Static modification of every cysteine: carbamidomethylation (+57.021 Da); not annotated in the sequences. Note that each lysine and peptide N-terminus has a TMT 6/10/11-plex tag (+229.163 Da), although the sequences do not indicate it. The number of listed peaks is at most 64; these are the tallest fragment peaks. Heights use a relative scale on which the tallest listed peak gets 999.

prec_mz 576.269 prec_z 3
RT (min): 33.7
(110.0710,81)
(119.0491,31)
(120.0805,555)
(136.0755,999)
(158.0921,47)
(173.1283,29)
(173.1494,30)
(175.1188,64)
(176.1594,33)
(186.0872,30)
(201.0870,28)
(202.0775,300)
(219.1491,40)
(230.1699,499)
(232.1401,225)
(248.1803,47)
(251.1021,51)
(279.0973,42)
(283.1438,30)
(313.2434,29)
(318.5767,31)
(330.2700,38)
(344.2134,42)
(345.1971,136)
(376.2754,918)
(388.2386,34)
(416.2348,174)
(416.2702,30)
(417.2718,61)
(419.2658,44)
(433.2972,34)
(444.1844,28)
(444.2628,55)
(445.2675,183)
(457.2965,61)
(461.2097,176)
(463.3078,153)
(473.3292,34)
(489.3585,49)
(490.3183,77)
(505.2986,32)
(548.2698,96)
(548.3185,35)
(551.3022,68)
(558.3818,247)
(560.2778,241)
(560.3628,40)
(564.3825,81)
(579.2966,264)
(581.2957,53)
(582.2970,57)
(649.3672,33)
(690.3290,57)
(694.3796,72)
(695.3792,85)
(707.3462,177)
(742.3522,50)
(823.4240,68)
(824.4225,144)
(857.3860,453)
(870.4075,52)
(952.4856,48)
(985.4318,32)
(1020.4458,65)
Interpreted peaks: y1 +R (175.12), y2 +G (232.14), y4 +ND (461.21), y5 +V (560.28), y6 +F (707.35), y7 +Y (870.41), y8 +D (985.43), b1 +D (345.20), b2 +A (416.23), b3 +Y (579.30), b5 +YD (857.39), b6 +Y (1020.45), y1-NH3 (158.09), y4-NH3 (444.18), a2 (388.24), a3 (551.30), internal-YD-CO (251.10), internal-YD (279.10), imm. F (120.08), imm. Y (136.08), cleaved tag (230.17)
Ranking:
- DAYYDYFVNDGR, 0.99
Chemical formula: C76[13C]4H108N17[15N]O25 | Calculated monoisotopic mass: 1725.7838 Da | Intensity explained: 54% | Cleavages seen: 10 of 11 | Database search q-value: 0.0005 | Precursor neutral mass: 1725.785 Da | Residues the ladder does not order: N9-D10

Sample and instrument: The material is from Chryseobacterium sp. P567. Sample conditions: strain: WX1; material: cells; time: 24 h; medium: doxycycline degradation medium. The enzyme used for digestion was trypsin. Spectra were recorded on Orbitrap Exploris 480 using HCD fragmentation.